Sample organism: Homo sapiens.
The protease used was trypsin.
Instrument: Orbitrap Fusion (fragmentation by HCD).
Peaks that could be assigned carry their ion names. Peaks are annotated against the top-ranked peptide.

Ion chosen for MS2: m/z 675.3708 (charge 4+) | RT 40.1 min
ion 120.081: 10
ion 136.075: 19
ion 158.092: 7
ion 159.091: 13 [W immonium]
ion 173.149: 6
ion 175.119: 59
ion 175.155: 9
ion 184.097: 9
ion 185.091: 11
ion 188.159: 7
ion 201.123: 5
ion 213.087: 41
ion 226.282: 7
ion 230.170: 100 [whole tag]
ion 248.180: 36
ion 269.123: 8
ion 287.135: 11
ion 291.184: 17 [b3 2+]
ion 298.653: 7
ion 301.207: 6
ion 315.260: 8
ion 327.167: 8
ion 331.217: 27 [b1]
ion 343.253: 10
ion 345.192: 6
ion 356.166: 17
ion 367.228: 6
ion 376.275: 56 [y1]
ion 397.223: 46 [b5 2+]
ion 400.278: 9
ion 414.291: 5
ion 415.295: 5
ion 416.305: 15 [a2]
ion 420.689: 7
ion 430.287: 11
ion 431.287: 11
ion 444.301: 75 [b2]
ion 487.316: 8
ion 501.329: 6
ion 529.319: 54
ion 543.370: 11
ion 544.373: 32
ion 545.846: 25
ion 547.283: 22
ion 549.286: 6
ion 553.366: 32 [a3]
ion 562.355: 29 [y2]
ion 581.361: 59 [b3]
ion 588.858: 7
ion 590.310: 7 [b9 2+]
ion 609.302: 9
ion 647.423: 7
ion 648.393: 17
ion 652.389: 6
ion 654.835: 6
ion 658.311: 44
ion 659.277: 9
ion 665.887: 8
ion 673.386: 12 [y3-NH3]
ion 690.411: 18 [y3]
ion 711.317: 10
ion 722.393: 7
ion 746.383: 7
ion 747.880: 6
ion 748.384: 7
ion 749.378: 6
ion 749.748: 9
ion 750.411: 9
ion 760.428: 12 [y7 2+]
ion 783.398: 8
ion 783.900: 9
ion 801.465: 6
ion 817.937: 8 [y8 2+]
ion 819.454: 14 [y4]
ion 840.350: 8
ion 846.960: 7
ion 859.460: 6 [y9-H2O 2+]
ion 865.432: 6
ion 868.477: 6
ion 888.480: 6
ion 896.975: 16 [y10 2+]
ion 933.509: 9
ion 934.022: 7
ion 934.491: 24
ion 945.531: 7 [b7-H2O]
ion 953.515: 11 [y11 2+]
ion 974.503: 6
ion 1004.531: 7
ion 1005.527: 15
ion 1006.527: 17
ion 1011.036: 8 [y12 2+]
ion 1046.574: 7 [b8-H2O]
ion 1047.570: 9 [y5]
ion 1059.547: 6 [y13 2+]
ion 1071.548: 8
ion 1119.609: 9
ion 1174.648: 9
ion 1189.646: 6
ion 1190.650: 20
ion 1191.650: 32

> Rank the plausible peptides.
(+229.16)-TLHPDLGTDK(+229.16)DK(+100.02)EQWK(+229.16)
Posterior probability: 90%
Close rivals: nothing close

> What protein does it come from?
L-lactate dehydrogenase A chain (LDHA, P00338), residues 213 to 228.

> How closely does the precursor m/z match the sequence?
By calculation the m/z is 675.3718, which means an error of -1.5 ppm.